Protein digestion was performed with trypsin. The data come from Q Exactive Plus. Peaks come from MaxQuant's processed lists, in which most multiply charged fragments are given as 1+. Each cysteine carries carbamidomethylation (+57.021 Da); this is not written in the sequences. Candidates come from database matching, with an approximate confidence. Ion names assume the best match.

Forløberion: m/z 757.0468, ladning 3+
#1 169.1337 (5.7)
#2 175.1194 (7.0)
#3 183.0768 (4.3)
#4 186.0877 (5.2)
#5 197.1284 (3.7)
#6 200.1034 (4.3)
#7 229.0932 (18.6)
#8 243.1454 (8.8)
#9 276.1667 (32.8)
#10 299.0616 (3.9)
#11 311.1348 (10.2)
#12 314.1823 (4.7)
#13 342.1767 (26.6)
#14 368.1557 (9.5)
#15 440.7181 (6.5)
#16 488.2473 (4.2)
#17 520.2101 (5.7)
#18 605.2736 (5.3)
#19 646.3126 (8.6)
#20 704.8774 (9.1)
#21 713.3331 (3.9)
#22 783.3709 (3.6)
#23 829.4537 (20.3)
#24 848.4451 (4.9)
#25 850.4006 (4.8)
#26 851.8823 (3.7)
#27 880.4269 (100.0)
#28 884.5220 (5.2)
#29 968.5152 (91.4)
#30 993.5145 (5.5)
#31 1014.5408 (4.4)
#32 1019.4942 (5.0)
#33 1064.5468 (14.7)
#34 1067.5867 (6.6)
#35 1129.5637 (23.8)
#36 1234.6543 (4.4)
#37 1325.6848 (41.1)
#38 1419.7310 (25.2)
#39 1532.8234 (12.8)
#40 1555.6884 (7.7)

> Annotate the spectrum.
ion	m/z
y1+ +R	175.1194
y2+ +T	276.1667
y4+ +PD	488.2473
y6+ +GT	646.3126
y7+ +H	783.3709
y8+ +P	880.4269
y8++	440.7181
y9+ +I	993.5145
y10+ +A	1064.5468
y12+ +GI	1234.6543
y14+ +GQ	1419.7310
y15+ +L	1532.8234
y16++ +Y	848.4451
b8+	850.4006
b2-H2O+	183.0768
b3-H2O+	311.1348
b4-H2O+	368.1557
int(QG)	186.0877
int(AQ)	200.1034

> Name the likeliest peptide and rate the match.
1. EAQGSTYLGQGIAIPHGTPDTR: 99%

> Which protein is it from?
phosphoenolpyruvate--protein phosphotransferase (ptsP, A0A6B1Y1K9), residues 47 to 68; number of other genes with the same peptide: 6.

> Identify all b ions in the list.
b8.

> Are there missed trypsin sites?
Zero.